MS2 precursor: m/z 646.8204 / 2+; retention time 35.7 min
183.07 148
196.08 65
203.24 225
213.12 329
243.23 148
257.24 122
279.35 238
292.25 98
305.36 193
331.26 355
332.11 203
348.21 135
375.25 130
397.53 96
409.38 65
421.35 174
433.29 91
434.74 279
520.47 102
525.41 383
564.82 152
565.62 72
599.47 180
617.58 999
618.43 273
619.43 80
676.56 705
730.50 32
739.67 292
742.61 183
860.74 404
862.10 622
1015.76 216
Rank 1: YRDQIPSPGLM[Oxidation]
ID confidence: 98%
Alternative assignments: none
PTMs: oxidation on M11
Formula: C56H89N15O18S
Calculated monoisotopic mass: 1291.6231 Da
Matched intensity: 40%
Bond coverage: 5 of 10
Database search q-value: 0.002
Source protein: Sodium/potassium-transporting ATPase subunit beta-3 (Atp1b3, P97370)
Protein's organism: Mus musculus
Annotation: {"279.35": "y2", "292.25": "a2", "433.29": "y4", "520.47": "y5", "599.47": "y6-H2O", "617.58": "y6", "618.43": "y6 13C", "676.56": "b5", "730.50": "y7", "860.74": "b7"}

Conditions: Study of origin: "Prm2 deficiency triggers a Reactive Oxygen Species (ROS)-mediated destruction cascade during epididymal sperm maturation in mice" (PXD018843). Taxonomy: Mus musculus. The enzyme used for digestion was trypsin. Recorded with CID fragmentation (instrument: LTQ Orbitrap Elite). The fragment scans are low resolution (about ±0.5 m/z).